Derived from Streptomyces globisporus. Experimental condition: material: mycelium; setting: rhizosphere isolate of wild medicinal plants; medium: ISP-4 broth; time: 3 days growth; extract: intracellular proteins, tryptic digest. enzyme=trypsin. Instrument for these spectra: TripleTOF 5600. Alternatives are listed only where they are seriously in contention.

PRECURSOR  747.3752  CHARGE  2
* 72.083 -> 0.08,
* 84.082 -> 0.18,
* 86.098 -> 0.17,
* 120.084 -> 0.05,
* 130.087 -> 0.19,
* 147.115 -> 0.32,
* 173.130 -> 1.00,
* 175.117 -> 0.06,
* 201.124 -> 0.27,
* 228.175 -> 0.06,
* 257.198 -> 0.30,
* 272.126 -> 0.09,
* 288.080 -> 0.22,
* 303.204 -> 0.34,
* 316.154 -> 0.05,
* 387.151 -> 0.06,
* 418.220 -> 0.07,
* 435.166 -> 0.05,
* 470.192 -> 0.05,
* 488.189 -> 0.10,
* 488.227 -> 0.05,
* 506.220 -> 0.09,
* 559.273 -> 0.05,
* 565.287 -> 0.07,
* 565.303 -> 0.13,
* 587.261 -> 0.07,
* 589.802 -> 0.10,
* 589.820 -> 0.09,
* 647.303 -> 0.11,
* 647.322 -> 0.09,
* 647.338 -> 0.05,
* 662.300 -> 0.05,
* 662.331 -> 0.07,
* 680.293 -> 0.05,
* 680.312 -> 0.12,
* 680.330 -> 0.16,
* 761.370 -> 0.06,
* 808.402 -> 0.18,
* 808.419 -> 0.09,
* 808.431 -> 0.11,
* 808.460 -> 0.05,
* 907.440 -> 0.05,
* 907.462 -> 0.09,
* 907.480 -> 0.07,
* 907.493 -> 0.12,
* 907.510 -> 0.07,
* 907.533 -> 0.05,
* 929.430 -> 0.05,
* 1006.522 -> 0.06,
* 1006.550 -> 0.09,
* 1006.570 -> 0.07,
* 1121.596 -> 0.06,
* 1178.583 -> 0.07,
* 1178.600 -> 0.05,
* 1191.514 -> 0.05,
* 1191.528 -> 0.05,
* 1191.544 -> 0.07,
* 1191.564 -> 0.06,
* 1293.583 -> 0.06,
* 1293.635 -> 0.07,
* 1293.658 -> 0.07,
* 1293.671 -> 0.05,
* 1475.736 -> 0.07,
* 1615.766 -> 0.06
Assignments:
  147.115 y1 +K
  303.204 y3 +GV
  565.303 y5 +FD
  680.330 y6 +D
  808.419 y7 +K
  907.493 y8 +V
  1006.550 y9 +V
  1121.596 y10 +D
  1178.600 y11 +G
  589.802 y11^2+
  1293.635 y12 +D
  647.322 y12^2+
  201.124 b2 +SL
  316.154 b3 +D
  488.189 b5 +GD
  587.261 b6 +V
  1191.544 b11
  130.087 y1-NH3
  470.192 b5-H2O
  173.130 a2
  559.273 a6
  272.126 int GDV
  387.151 int DGDV
  72.083 imm(V)
  84.082 imm(K-NH3)
  86.098 imm(L/I)
Interpretation: SLDGDVVKDFDGVK
Reliability: confident
Close rivals: nothing close
Modifications: none | Calculated mass: 1492.7409 Da | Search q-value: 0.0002 | Measured neutral mass: 1492.736 Da | Stretches of unproven order: S1-L2, F10-D11, G12-V13